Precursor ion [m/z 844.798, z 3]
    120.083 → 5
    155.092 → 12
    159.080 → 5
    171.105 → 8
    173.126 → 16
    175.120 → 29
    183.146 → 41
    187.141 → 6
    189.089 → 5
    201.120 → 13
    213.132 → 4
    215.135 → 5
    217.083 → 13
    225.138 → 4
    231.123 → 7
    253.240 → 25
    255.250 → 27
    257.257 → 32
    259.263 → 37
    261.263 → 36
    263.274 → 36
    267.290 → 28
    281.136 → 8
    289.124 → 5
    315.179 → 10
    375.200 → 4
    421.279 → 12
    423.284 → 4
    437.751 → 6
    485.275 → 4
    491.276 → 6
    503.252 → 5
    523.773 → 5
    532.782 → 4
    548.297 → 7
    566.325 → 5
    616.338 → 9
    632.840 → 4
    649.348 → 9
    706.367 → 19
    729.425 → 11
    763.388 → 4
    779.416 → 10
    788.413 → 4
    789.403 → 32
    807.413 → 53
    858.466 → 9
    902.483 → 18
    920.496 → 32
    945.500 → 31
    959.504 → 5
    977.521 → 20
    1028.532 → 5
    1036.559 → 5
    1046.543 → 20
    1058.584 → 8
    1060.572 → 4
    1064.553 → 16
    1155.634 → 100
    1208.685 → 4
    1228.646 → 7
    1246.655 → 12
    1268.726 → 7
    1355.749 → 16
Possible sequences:
* (+304.21)-GEGTGTLGSISLPLSELLQAER, probability 99%
PTMs: a TMTpro tag on the N-terminus | Formula: C103[13C]7H187N27[15N]2O38 | Bonds covered: 19 of 21 | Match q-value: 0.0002 | Observed mass: 2531.372 Da
Labelled peaks: {"y10": 1155.63, "b6": 807.41, "b7": 920.50, "b6-H2O": 789.40, "y8": 945.50, "y1": 175.12, "b8": 977.52, "b9-H2O": 1046.54, "b5": 706.37, "b7-H2O": 902.48, "y12": 1355.75, "b9": 1064.55, "int SE": 217.08, "b11-H2O": 1246.66, "y6": 729.43, "a6": 779.42, "y7": 858.47, "y5": 616.34, "b4": 649.35, "y9": 1058.58, "y11": 1268.73, "b3": 548.30, "b2": 491.28, "b8-H2O": 959.50, "y4": 503.25, "a9": 1036.56, "y3": 375.20}

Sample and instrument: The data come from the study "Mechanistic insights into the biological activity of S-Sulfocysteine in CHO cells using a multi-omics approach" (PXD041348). The material is from Cricetulus griseus. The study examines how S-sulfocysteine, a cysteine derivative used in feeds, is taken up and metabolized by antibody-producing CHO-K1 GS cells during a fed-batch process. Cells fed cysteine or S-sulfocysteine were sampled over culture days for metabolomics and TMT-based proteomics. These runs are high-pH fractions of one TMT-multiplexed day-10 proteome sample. Sample conditions: run type: fraction series; strain: CHO-K1 GS; material: cells; extract: tryptic peptides, high pH reversed-phase fraction; fraction: fraction 3. Enzyme: trypsin. Spectra from timsTOF Pro.